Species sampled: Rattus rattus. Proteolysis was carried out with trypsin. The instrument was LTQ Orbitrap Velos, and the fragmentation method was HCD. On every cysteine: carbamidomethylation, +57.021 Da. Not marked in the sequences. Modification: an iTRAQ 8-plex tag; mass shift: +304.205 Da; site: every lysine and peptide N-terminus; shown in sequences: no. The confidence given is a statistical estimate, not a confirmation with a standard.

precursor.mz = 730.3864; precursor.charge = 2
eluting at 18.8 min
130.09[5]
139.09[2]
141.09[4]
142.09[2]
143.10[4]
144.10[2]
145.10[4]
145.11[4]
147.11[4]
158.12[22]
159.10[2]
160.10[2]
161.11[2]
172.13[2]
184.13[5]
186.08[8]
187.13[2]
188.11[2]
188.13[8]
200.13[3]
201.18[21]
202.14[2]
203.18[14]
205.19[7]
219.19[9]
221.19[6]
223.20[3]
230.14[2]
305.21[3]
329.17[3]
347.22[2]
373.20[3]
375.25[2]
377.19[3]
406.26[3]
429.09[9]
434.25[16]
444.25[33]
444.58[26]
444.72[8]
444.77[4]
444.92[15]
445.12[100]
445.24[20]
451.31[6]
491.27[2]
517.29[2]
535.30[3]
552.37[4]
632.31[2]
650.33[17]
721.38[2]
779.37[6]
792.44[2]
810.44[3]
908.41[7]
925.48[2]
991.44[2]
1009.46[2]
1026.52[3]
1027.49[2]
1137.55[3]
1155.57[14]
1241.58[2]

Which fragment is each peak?
y1 at 451.31 | y2 at 552.37 | y4 at 810.44 | y5 at 925.48 | y6 at 1026.52 | b1 at 434.25 | b2 at 535.30 | b3 at 650.33 | b4 at 779.37 | b5 at 908.41 | b6 at 1009.46 | y4-H2O at 792.44 | b2-H2O at 517.29 | b3-H2O at 632.31 | b6-H2O at 991.44 | a1 at 406.26 | precursor-H2O^2+ at 721.38 | tag ion at 305.21

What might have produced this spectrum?
* ETDEETK 0.99

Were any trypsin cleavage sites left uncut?
No, none.

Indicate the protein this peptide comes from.
Polymerase (RNA) III (DNA directed) polypeptide D (Polr3d, F7EKD9, Rattus norvegicus), residues 146 to 152.

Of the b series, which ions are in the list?
b1, b2, b3, b4, b5 and b6.